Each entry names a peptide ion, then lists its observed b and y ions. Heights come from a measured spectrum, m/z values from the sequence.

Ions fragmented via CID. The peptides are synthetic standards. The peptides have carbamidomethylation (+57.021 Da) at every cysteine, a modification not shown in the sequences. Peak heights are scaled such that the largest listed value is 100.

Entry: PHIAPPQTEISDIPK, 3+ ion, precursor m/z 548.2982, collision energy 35
235.12 (13) <b2>
244.17 (26) <y2>
307.18 (3) <b6^2>
348.20 (6) <b3>
357.25 (10) <y3>
371.21 (39) <b7^2>
419.24 (29) <b4>
421.73 (19) <b8^2>
451.75 (23) <y8^2>
472.28 (16) <y4>
486.25 (61) <b9^2>
516.29 (10) <b5>
542.79 (100) <b10^2>
559.31 (29) <y5>
586.31 (13) <b11^2>
613.35 (35) <b6>
643.82 (13) <b12^2>
672.39 (48) <y6>
700.36 (94) <b13^2>
741.40 (13) <b7>
801.44 (19) <y7>
902.48 (35) <y8>

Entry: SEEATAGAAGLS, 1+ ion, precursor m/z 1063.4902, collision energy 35
417.16 (1) <b4>
475.25 (2) <y6>
546.29 (4) <y7>
589.25 (1) <b6>
646.27 (2) <b7>
647.34 (3) <y8>
717.30 (9) <b8>
718.37 (2) <y9>
788.34 (18) <b9>
845.36 (16) <b10>
847.42 (2) <y10>
958.45 (100) <b11>

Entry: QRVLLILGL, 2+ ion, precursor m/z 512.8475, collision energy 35
189.12 (26) <y2>
285.17 (2) <b2>
302.21 (48) <y3>
362.25 (7) <b6^2>
384.24 (3) <b3>
415.29 (19) <y4>
418.79 (57) <b7^2>
447.30 (100) <b8^2>
448.82 (4) <y8^2>
497.32 (17) <b4>
528.38 (7) <y5>
610.40 (25) <b5>
641.46 (2) <y6>
723.49 (91) <b6>
740.53 (3) <y7>
836.57 (57) <b7>
893.59 (17) <b8>

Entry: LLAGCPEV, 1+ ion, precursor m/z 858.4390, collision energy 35
298.21 (3) <b3>
344.18 (60) <y3>
355.23 (2) <b4>
504.21 (19) <y4>
515.26 (100) <b5>
561.23 (8) <y5>
612.32 (7) <b6>
632.27 (35) <y6>
741.36 (46) <b7>
745.35 (4) <y7>

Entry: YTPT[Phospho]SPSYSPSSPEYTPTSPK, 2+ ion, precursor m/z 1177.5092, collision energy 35
362.17 (3) <b3>
529.30 (25) <y5>
543.19 (1) <b4>
597.29 (2) <y11^2>
630.35 (11) <y6>
645.81 (1) <y12^2>
689.33 (1) <y13^2>
727.27 (2) <b6>
770.86 (1) <y14^2>
793.41 (8) <y7>
814.30 (3) <b7>
862.90 (17) <y16^2>
906.42 (8) <y17^2>
922.45 (4) <y8>
977.37 (4) <b8>
996.93 (20) <y18^2>
1019.50 (38) <y9>
1045.45 (4) <y19^2>
1064.40 (9) <b9>
1095.98 (3) <y20^2>
1106.54 (16) <y10>
1161.45 (7) <b10>
1193.57 (12) <y11>
1248.48 (1) <b11>
1290.62 (100) <y12>
1335.51 (2) <b12>
1377.65 (72) <y13>
1540.72 (10) <y14>
1561.61 (2) <b14>
1627.75 (9) <y15>
1724.80 (96) <y16>
1811.83 (13) <y17>
1825.72 (2) <b16>

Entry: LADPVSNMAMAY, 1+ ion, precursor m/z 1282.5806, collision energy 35
496.28 (2) <b5>
583.31 (6) <b6>
697.35 (4) <b7>
700.28 (1) <y6>
787.31 (3) <y7>
828.39 (16) <b8>
899.43 (28) <b9>
983.43 (15) <y9>
1030.47 (53) <b10>
1098.46 (5) <y10>
1101.51 (100) <b11>

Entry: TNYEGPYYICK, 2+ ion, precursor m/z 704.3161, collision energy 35
216.10 (10) <b2>
307.14 (13) <y2>
379.16 (15) <b3>
420.23 (13) <y3>
508.20 (17) <b4>
565.23 (6) <b5>
583.29 (12) <y4>
596.77 (25) <y9^2>
653.79 (4) <y10^2>
746.35 (2) <y5>
825.34 (3) <b7>
843.41 (32) <y6>
900.43 (100) <y7>
988.40 (5) <b8>
1029.47 (43) <y8>
1101.49 (7) <b9>
1192.53 (46) <y9>
1261.52 (5) <b10>

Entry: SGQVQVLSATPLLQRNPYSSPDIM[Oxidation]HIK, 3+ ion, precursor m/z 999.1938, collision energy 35
372.19 (5) <b4>
500.25 (4) <b5>
599.31 (12) <b6>
603.79 (1) <y10^2>
652.32 (4) <y11^2>
657.38 (7) <y5>
709.34 (2) <y12^2>
712.40 (10) <b7>
772.40 (2) <y6>
787.39 (4) <y13^2>
789.95 (3) <b15^2>
799.43 (6) <b8>
846.97 (2) <b16^2>
851.42 (15) <y14^2>
869.45 (8) <y7>
870.47 (13) <b9>
895.50 (3) <b17^2>
907.96 (16) <y15^2>
956.49 (6) <y8>
964.51 (5) <y16^2>
971.52 (13) <b10>
977.03 (6) <b18^2>
1013.03 (32) <y17^2>
1020.55 (2) <b19^2>
1043.52 (7) <y9>
1064.06 (48) <b20^2>
1068.57 (3) <b11>
1099.08 (38) <y19^2>
1112.59 (2) <b21^2>
1142.59 (71) <y20^2>
1170.10 (3) <b22^2>
1181.65 (3) <b12>
1199.13 (100) <y21^2>
1206.58 (3) <y10>
1226.65 (3) <b23^2>
1248.67 (48) <y22^2>
1294.74 (4) <b13>
1303.64 (16) <y11>
1312.70 (44) <y23^2>
1362.23 (14) <y24^2>
1368.69 (4) <b25^2>
1417.68 (1) <y12>
1422.80 (2) <b14>
1425.23 (4) <b26^2>
1426.26 (1) <y25^2>
1692.94 (2) <b16>

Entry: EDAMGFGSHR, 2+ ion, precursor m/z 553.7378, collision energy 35
175.12 (6) <y1>
245.08 (7) <b2>
302.15 (2) <y5^2>
312.18 (9) <y2>
316.11 (26) <b3>
330.66 (8) <y6^2>
396.18 (13) <y7^2>
399.21 (10) <y3>
431.70 (74) <y8^2>
447.15 (6) <b4>
456.23 (60) <y4>
489.22 (15) <y9^2>
504.18 (4) <b5>
603.30 (25) <y5>
651.24 (6) <b6>
660.32 (100) <y6>
708.27 (1) <b7>
791.36 (27) <y7>
795.30 (2) <b8>
862.40 (11) <y8>
932.36 (9) <b9>
977.43 (5) <y9>

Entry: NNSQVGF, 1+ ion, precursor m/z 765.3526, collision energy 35
229.09 (2) <b2>
316.13 (3) <b3>
322.18 (1) <y3>
444.18 (27) <b4>
450.23 (6) <y4>
537.27 (8) <y5>
543.25 (100) <b5>
600.27 (26) <b6>
651.31 (2) <y6>

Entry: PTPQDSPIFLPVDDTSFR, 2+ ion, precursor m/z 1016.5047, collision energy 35
510.27 (4) <y4>
539.25 (5) <b5>
625.29 (5) <y5>
626.28 (4) <b6>
740.32 (3) <y6>
836.41 (2) <b8>
917.45 (100) <y16^2>
936.44 (41) <y8>
967.98 (4) <y17^2>
983.48 (4) <b9>
1049.53 (11) <y9>
1096.57 (12) <b10>
1196.59 (9) <y10>
1406.73 (19) <y12>
1407.72 (16) <b13>
1493.76 (12) <y13>
1522.74 (2) <b14>
1608.79 (2) <y14>

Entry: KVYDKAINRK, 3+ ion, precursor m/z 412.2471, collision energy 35
147.11 (2) <y1>
209.13 (1) <y3^2>
228.17 (3) <b2>
265.67 (5) <y4^2>
301.19 (24) <y5^2>
303.21 (2) <y2>
317.68 (2) <b5^2>
353.20 (4) <b6^2>
365.24 (36) <y6^2>
391.23 (9) <b3>
417.26 (7) <y3>
422.75 (7) <y7^2>
466.76 (4) <b8^2>
504.29 (44) <y8^2>
506.26 (20) <b4>
530.34 (12) <y4>
544.81 (36) <b9^2>
553.82 (100) <y9^2>
601.38 (11) <y5>
634.36 (5) <b5>
705.39 (2) <b6>